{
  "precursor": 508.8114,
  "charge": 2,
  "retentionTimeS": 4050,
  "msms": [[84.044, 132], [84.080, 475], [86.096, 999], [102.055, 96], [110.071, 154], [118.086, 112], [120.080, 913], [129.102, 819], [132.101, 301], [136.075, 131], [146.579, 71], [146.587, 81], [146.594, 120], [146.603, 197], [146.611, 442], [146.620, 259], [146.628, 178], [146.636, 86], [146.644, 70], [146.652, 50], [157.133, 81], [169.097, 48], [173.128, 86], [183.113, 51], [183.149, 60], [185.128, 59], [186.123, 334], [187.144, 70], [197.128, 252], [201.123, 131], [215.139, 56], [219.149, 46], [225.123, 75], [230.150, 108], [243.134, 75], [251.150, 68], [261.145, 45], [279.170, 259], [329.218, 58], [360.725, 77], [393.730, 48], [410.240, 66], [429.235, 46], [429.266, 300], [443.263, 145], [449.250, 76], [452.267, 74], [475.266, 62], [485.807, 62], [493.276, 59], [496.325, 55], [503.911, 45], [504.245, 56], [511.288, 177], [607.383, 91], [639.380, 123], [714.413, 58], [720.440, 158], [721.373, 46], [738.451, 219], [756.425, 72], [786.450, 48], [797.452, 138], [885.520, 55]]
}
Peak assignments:
132.101  y(1)
279.170  y(2)
607.383  y(5)
225.123  b(2)
410.240  b(4)
511.288  b(5)
639.380  b(6)
738.451  b(7)
885.520  b(8)
443.263  b(8)++
493.276  b(5)-H2O
720.440  b(7)-H2O
360.725  b(7)-H2O++
84.044  a(1)
197.128  a(2)
186.123  int GK
230.150  int KT
329.218  int TKV
84.080  immonium K-NH3
86.096  immonium L/I
120.080  immonium F
Best candidate: [Gln->pyro-Glu]-QLGKTKVFL (0.70) or [Gln->pyro-Glu]-QIGKTKVFL (0.30)
I/L variants: identical fragment masses.
Observed mass: 1015.608 Da

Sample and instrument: Origin (species): Homo sapiens. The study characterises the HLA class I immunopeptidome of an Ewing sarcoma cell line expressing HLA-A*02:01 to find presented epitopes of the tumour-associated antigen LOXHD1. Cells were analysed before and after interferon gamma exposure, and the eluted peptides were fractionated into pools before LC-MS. Conditions of this sample: run type: fraction series; strain: SK-N-MC expressing HLA-A*02:01; material: cells; health: Ewing sarcoma; treatment: interferon gamma; dose: 100 IU/mL; time: 24 h; extract: HLA class I peptides (bb7.2 immunoprecipitation); fraction: 10. Protease digestion: not performed. Mass spectrometer: Orbitrap Fusion. Fragmentation method: HCD.